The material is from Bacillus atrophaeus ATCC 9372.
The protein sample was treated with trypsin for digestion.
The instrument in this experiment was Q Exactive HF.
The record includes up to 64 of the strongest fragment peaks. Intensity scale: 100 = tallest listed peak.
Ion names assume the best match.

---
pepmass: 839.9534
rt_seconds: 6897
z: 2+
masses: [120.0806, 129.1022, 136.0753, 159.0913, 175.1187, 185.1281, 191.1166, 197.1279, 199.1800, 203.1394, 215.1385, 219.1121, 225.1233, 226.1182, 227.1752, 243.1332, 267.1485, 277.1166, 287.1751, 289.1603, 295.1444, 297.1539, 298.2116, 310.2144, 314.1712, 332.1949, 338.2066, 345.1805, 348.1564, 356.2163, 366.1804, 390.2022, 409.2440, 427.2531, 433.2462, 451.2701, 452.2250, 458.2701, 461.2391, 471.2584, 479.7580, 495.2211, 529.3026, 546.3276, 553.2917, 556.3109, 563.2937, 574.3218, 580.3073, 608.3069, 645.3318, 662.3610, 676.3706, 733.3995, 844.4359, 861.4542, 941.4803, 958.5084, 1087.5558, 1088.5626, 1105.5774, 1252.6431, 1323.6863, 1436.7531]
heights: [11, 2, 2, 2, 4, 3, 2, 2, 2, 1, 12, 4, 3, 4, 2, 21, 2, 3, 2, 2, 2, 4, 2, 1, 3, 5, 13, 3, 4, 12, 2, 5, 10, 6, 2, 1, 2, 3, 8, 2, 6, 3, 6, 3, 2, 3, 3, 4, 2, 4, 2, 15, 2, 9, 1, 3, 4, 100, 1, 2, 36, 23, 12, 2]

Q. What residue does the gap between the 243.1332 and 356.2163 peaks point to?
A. The gap comes to 113.0831. The residue that fits is leucine or isoleucine (L/I), residue mass 113.0841.

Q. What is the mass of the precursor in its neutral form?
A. 1677.892 Da, obtained as 2 × (m/z − 1.00728).

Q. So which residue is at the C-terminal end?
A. Arginine (R)

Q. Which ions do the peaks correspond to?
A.
120.0806	imm F
136.0753	imm Y
175.1187	y1+
185.1281	int. LA
191.1166	int. AF-CO
199.1800	int. LL-CO
215.1385	a2+
219.1121	int. AF
225.1233	b2-H2O+
226.1182	int. PQ
227.1752	int. LL
243.1332	b2+
267.1485	int. FF-CO
289.1603	y2+
295.1444	int. FF
297.1539	int. PQA
298.2116	int. LLA
332.1949	int. LAF
338.2066	b3-H2O+
356.2163	b3+
366.1804	int. AFF
409.2440	b4-H2O+
427.2531	b4+
452.2250	y3+
479.7580	y8++
546.3276	a5+
553.2917	y9++
556.3109	b5-H2O+
574.3218	b5+
645.3318	y5-NH3+
662.3610	y5+
733.3995	y6+
844.4359	y7-NH3+
861.4542	y7+
941.4803	y8-NH3+
958.5084	y8+
1105.5774	y9+
1252.6431	y10+
1323.6863	y11+
1436.7531	y12+

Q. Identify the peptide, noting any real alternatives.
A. ELLAFFPQAPIYNR - 0.99

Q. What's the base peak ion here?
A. m/z 958.5084 is due to y8+, that is, the last 8 residues (PQAPIYNR), charge 1+.